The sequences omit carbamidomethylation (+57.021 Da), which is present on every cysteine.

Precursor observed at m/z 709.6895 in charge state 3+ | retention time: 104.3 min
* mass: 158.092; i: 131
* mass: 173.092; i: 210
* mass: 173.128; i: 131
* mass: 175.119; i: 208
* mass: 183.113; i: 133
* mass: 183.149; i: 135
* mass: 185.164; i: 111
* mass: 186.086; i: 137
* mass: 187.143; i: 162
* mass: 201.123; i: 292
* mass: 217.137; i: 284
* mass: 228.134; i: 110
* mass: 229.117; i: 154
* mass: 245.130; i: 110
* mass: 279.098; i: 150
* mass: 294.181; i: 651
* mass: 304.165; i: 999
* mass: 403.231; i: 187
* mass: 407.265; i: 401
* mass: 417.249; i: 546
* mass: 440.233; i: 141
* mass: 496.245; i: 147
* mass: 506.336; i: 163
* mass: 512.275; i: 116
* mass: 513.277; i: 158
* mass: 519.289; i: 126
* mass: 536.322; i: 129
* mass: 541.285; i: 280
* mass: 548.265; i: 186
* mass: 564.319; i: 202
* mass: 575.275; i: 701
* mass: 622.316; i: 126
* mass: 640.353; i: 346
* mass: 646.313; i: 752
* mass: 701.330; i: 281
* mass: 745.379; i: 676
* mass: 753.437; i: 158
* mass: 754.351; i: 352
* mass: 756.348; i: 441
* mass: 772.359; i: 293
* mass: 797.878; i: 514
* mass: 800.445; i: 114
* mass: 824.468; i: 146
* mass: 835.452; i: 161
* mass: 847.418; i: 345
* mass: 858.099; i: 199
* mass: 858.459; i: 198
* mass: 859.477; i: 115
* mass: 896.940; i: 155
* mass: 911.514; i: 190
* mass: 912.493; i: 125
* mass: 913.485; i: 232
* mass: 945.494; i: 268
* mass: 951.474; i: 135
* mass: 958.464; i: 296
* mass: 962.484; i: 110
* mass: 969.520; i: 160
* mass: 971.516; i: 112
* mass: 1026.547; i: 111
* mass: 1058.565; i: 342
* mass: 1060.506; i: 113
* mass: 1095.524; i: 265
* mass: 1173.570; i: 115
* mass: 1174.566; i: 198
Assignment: NAAEEQLPSELSLVAGDVER, 0.99
Mods: none
Error: -1.2 ppm
Measured neutral mass: 2126.047 Da
Order not fixed by the main ion series: N1-A2, A3-L7, P8-E10, G16-D17
Ion assignments: 158.092 = a2, 175.119 = y1, 186.086 = b2, 228.134 = int. VAG, 304.165 = y2, 403.231 = y3, 575.275 = y5, 646.313 = y6, 745.379 = y7, 756.348 = b7, 858.459 = y8, 945.494 = y9, 962.484 = y18-18^2, 1058.565 = y10
Another precursor seems to contribute: TKDLPITEAVFSALVTGHAR (3+), giving 440.233 = y4, 541.285 = y5, 640.353 = y6, 753.437 = y7, 824.468 = y8, 969.520 = b9

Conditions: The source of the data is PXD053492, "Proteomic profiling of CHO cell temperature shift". The sample is from Cricetulus griseus. Recorded for this sample: strain: CHO-K1 (monoclonal antibody producing); material: cells; medium: SFM-II; treatment: temperature shift to 31 °C. Proteolysis: trypsin. Mass spectrometer: Orbitrap Eclipse. Fragmentation method: HCD.